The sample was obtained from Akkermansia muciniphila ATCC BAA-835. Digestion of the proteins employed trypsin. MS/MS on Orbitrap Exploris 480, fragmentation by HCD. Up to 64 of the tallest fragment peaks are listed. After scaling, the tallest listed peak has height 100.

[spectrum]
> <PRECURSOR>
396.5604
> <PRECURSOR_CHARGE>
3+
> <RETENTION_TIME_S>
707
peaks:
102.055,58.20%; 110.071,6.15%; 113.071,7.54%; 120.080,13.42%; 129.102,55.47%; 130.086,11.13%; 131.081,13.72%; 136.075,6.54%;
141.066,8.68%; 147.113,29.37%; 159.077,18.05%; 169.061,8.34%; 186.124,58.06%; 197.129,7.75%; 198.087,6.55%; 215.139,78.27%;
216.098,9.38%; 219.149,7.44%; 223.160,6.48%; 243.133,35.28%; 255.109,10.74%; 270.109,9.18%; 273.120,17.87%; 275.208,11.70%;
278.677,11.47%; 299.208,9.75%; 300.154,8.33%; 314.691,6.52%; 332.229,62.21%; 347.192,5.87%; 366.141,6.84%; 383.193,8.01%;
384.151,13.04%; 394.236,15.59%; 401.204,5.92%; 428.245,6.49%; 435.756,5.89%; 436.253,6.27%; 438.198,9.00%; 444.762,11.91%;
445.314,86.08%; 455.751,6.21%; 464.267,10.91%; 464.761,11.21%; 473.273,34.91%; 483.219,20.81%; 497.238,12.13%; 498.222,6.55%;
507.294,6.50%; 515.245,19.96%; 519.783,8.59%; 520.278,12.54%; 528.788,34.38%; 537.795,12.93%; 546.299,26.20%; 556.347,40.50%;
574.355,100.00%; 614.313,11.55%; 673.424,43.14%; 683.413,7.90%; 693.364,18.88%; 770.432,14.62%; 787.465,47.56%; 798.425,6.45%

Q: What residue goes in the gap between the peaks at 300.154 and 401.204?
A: A difference of 101.050 is observed; it matches threonine (T), residue mass 101.048.

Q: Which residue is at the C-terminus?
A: Lysine, i.e. K.

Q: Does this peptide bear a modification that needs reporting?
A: No.

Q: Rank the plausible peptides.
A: {"LEGTNVEIGKK": 0.99}

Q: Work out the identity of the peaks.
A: immonium E 102.055; y1-H2O 129.102; y1-NH3 130.086; internal-GT-CO 131.081; internal-GT-H2O 141.066; y1 147.113; internal-GT 159.077; internal-GK 186.124; internal-TN-H2O 198.087; a2 215.139; internal-TN 216.098; y4²⁺ 223.160; b2 243.133; internal-GTN-H2O 255.109; internal-GTN 273.120; y2 275.208; y5-H2O²⁺ 278.677; internal-IGK 299.208; b3 300.154; y3 332.229; b4-H2O 383.193; y7²⁺ 394.236; b4 401.204; y8-H2O²⁺ 435.756; y8²⁺ 444.762; y4 445.314; y9-H2O²⁺ 464.267; y9-NH3²⁺ 464.761; y9²⁺ 473.273; b5-H2O 497.238; b5-NH3 498.222; b5 515.245; y10-H2O²⁺ 528.788; y10²⁺ 537.795; y5-H2O 556.347; y5 574.355; b6 614.313; y6 673.424; y7-NH3 770.432; y7 787.465

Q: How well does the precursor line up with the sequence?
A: The error is +3.0 ppm relative to the theoretical m/z of 396.5592.